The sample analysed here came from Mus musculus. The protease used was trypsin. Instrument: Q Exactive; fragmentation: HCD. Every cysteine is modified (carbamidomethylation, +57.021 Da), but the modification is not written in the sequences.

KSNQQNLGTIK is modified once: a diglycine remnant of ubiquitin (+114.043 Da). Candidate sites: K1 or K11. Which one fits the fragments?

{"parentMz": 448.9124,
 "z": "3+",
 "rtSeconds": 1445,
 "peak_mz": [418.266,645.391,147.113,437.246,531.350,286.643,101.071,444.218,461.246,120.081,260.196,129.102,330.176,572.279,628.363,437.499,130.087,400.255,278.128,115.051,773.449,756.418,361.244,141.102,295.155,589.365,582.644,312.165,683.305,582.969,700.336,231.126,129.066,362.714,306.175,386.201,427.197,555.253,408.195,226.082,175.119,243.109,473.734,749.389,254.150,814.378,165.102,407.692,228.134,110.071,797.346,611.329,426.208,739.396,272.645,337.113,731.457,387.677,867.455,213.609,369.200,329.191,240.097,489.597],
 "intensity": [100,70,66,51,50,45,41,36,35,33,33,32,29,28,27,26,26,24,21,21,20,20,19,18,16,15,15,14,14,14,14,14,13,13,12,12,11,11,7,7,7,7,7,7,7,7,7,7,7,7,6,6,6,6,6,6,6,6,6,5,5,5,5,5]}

K1 fits y(1)+ at 147.113, y(4)+ at 418.266 and y(5)+ at 531.350; the alternative, K11, fails to. The location is K1: K[GG]SNQQNLGTIK.

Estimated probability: 0.99
Labelled peaks: 147.11 = y(1)+, 260.20 = y(2)+, 361.24 = y(3)+, 418.27 = y(4)+, 531.35 = y(5)+, 645.39 = y(6)+, 773.45 = y(7)+, 330.18 = b(2)+, 444.22 = b(3)+, 572.28 = b(4)+, 286.64 = b(4)++, 700.34 = b(5)+, 814.38 = b(6)+, 407.69 = b(6)++, 129.10 = y(1)-H2O+, 130.09 = y(1)-NH3+, 400.26 = y(4)-H2O+, 628.36 = y(6)-NH3+, 756.42 = y(7)-NH3+, 312.17 = b(2)-H2O+, 426.21 = b(3)-H2O+, 427.20 = b(3)-NH3+, 213.61 = b(3)-H2O++, 555.25 = b(4)-NH3+, 278.13 = b(4)-NH3++, 683.31 = b(5)-NH3+, 797.35 = b(6)-NH3+, 228.13 = int(NL), 243.11 = int(NQ), 386.20 = int(NLGT), 101.07 = immonium Q